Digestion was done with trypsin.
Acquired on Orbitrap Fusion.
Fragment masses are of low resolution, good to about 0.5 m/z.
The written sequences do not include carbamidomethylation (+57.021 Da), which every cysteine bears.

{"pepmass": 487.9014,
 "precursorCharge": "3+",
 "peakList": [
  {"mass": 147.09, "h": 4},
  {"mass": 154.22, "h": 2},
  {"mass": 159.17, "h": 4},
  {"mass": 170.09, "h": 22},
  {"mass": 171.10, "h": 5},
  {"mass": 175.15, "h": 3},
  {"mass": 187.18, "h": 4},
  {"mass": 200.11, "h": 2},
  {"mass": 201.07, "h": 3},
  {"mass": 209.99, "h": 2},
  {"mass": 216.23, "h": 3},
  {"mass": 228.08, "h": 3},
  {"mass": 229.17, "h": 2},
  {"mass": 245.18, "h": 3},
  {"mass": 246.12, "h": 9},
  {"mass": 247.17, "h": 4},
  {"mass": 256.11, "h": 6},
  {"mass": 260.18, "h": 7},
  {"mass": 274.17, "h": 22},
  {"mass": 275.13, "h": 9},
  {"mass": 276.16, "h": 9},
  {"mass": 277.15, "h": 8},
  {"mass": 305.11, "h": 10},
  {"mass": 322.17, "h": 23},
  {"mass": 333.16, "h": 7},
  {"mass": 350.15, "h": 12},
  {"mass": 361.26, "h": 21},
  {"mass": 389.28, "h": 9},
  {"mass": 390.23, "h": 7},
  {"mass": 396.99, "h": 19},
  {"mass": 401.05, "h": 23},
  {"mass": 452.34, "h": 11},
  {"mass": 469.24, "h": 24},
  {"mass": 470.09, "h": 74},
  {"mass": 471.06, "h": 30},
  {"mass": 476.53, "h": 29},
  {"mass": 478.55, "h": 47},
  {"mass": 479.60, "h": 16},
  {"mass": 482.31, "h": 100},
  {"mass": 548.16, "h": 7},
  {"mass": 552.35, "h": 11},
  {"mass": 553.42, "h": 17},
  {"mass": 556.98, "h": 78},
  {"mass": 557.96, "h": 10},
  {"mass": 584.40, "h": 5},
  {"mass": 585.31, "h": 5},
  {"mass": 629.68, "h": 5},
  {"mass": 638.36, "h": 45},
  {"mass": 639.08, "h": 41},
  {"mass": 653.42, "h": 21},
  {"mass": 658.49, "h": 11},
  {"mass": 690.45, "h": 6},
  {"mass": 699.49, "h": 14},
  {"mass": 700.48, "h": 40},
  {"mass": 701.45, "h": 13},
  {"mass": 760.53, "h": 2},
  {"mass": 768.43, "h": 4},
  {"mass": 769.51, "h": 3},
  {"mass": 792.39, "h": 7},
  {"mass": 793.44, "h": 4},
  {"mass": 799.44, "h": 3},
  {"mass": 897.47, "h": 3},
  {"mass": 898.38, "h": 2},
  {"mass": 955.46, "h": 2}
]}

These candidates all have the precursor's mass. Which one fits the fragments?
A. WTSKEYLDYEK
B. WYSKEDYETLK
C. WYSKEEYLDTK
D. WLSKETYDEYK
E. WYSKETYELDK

The answer is B. Matched b and y ions per candidate: 5 for A, 11 for B, 9 for C, 4 for D and 8 for E.

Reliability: firm
Peak annotations: y1 +K (147.09) | y2 +L (260.18) | y3 +T (361.26) | y5 +YE (653.42) | y6 +D (768.43) | y7 +E (897.47) | y9^2+ +SK (556.98) | y10^2+ +Y (638.36) | b2 +WY (350.15) | b10^2+ (658.49) | a2 (322.17) | precursor-H2O^3+ (482.31) | y7 isotope (898.38)